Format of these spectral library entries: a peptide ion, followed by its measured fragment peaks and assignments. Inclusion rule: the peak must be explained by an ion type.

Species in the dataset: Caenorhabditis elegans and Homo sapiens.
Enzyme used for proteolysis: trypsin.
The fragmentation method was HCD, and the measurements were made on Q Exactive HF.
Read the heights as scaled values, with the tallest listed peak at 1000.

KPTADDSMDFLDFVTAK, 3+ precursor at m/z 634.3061
-----
147.113 [397] = y1
173.092 [67] = internal-TA
201.124 [160] = y2-NH3
218.150 [303] = y2
219.080 [69] = internal-SM
219.150 [98] = internal-FV-CO
226.156 [250] = b2
229.117 [77] = internal-LD
233.166 [193] = internal-FL-CO
235.107 [500] = internal-DF-CO
247.076 [117] = internal-MD
247.144 [76] = internal-FV
261.159 [67] = internal-FL
263.103 [484] = internal-DF
270.145 [67] = internal-PTA
319.198 [805] = y3
330.181 [81] = internal-FVT-H2O
348.190 [78] = internal-FVT
362.171 [189] = internal-DFV
376.186 [268] = internal-DFL
385.172 [115] = internal-PTAD
398.241 [63] = b4
463.222 [131] = internal-DFVT
481.198 [62] = b9++
491.214 [100] = internal-DFLD
495.258 [70] = b5-H2O
500.201 [126] = internal-PTADD
513.265 [134] = b5
565.335 [417] = y5
587.231 [65] = internal-PTADDS
610.282 [105] = b6-H2O
628.295 [257] = b6
680.362 [1000] = y6
697.316 [262] = b7-H2O
715.327 [857] = b7
793.447 [548] = y7
846.370 [178] = b8
940.511 [189] = y8
943.387 [123] = b9-H2O
961.396 [909] = b9
1055.538 [200] = y9
1108.459 [245] = b10
-----
Match probability: 0.99

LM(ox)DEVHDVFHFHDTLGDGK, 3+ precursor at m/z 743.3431
-----
186.124 [149] = y2-H2O
187.108 [163] = y2-NH3
197.129 [292] = b2-CH4SO
204.135 [1000] = y2
261.126 [225] = b2
312.157 [167] = b3-CH4SO
352.162 [127] = internal-VHD
376.182 [213] = y4
392.111 [124] = internal-M(ox)DE
421.703 [164] = y8++
489.268 [140] = y5
495.235 [124] = y9++
499.231 [117] = internal-HDVF
505.195 [120] = b4
590.317 [295] = y6
677.326 [113] = b6-CH4SO
705.344 [251] = y7
722.008 [134] = prec-CH4SO+++
792.356 [117] = b7-CH4SO
812.881 [352] = y14++
842.398 [455] = y8
861.386 [107] = b14-H2O++
862.407 [139] = y15++
926.927 [103] = b15++
984.445 [244] = y17++
989.470 [273] = y9
1102.483 [110] = b9
1126.522 [134] = y10
1273.583 [145] = y11
1372.640 [102] = y12
-----
Match probability: 0.99

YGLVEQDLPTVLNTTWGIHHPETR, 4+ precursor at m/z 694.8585
-----
199.108 [172] = internal-PT
201.124 [204] = internal-TV
213.159 [85] = internal-LV
216.098 [113] = internal-NT
221.092 [248] = b2
228.134 [100] = internal-LN
229.119 [127] = internal-VE
244.091 [122] = internal-QD
270.181 [85] = internal-GLV
276.166 [384] = y2
280.165 [135] = internal-PTV-H2O
298.177 [110] = internal-PTV
320.165 [68] = y5++
334.176 [357] = b3
355.124 [233] = internal-EQD-H2O
357.177 [99] = internal-VEQ
373.134 [125] = internal-EQD
388.693 [107] = y6++
433.244 [125] = b4
472.205 [72] = internal-VEQD
473.748 [107] = y8++
502.262 [1000] = y4
562.292 [108] = b5
566.787 [250] = y9++
617.312 [203] = y10++
620.324 [91] = y16+++
639.322 [501] = y5
667.835 [163] = y11++
716.349 [146] = y12-NH3++
724.857 [356] = y12++
772.889 [94] = y13-NH3++
776.380 [460] = y6
781.400 [299] = y13++
805.372 [295] = b7
830.925 [109] = y14++
881.447 [146] = y15++
889.471 [88] = y7
918.456 [196] = b8
920.980 [105] = y16-H2O++
921.475 [165] = y16-NH3++
929.984 [240] = y16++
946.485 [329] = y8
1098.542 [112] = b10-H2O
1132.562 [194] = y9
1233.612 [137] = y10
1334.649 [73] = y11
1448.714 [98] = y12
-----
Match probability: 0.99

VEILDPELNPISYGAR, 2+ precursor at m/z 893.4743
-----
136.076 [66] = Imm-Y
175.120 [63] = y1
183.149 [192] = internal-PI-CO
199.108 [39] = internal-PE-CO
199.181 [66] = internal-IL-CO
200.140 [29] = internal-LN-CO
201.124 [231] = a2
211.144 [341] = internal-PI
212.103 [38] = internal-NP
215.140 [46] = internal-EI-CO
227.103 [110] = internal-PE
227.176 [65] = internal-IL
228.135 [29] = internal-LN
229.118 [867] = b2
243.133 [44] = internal-EI
303.177 [38] = y3
340.187 [54] = internal-PEL
342.202 [403] = b3
412.220 [36] = internal-NPIS
454.231 [48] = internal-PELN
466.242 [35] = y4
553.275 [69] = y5
608.822 [51] = y11++
763.412 [246] = y7
877.454 [145] = y8
990.540 [122] = y9
1119.580 [47] = y10
1199.610 [29] = y11-NH3
1216.633 [1000] = y11
1331.661 [225] = y12
1444.748 [93] = y13
-----
Match probability: 0.99

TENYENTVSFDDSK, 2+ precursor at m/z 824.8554
-----
120.081 [217] = Imm-F
129.102 [324] = y1-H2O
130.087 [282] = y1-NH3
136.076 [401] = Imm-Y
147.113 [502] = y1
173.129 [107] = internal-TV-CO
187.107 [121] = internal-VS
201.123 [120] = internal-TV
203.103 [647] = a2
213.087 [90] = b2-H2O
216.098 [136] = internal-NT
216.134 [86] = y2-H2O
226.083 [113] = internal-EN-H2O
231.098 [915] = b2
234.145 [517] = y2
244.092 [114] = internal-EN
250.118 [372] = internal-NY-CO
278.113 [193] = internal-NY
293.112 [83] = internal-YE
327.131 [163] = b3-H2O
345.140 [424] = b3
349.171 [224] = y3
407.157 [161] = internal-ENY
464.198 [225] = y4
480.209 [87] = a4
508.202 [115] = b4
611.270 [256] = y5
680.291 [157] = y6-H2O
698.301 [1000] = y6
797.375 [324] = y7
898.422 [258] = y8
1012.466 [397] = y9
1123.486 [81] = y10-H2O
1124.475 [109] = y10-NH3
1141.499 [325] = y10
1304.555 [155] = y11
1418.594 [83] = y12
-----
Match probability: 0.99